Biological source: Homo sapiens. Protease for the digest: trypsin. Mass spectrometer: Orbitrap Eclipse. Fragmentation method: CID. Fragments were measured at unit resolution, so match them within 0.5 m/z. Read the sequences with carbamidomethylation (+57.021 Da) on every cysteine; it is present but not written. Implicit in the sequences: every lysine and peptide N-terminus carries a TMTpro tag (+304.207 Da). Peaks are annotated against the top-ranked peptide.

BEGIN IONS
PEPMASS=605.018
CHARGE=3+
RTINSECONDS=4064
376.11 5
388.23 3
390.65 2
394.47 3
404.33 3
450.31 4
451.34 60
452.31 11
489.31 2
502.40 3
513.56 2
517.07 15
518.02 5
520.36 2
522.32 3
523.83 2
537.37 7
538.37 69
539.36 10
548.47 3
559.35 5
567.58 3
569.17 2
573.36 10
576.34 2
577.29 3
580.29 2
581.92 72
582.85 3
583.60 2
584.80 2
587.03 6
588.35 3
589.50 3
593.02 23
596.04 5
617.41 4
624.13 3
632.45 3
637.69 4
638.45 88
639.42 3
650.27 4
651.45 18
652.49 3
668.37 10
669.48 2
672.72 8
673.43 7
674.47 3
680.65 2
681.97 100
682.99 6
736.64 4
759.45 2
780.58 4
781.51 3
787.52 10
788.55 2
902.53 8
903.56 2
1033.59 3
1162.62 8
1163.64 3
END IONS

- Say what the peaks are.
  451.34: y1+
538.37: y2+
651.45: y3+
780.58: y4+
404.33: b1+
617.41: b4+
787.52: b6+
902.53: b7+
1033.59: b8+
517.07: b8++
1162.62: b9+
581.92: b9++
638.45: b10++
681.97: b11++
452.31: y1+ isotope
539.36: y2+ isotope
652.49: y3+ isotope
788.55: b6+ isotope
903.56: b7+ isotope
1163.64: b9+ isotope

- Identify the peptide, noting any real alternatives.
  VGGVGIDMEISK
Confidence: very high, 99%
Alternative assignments: none found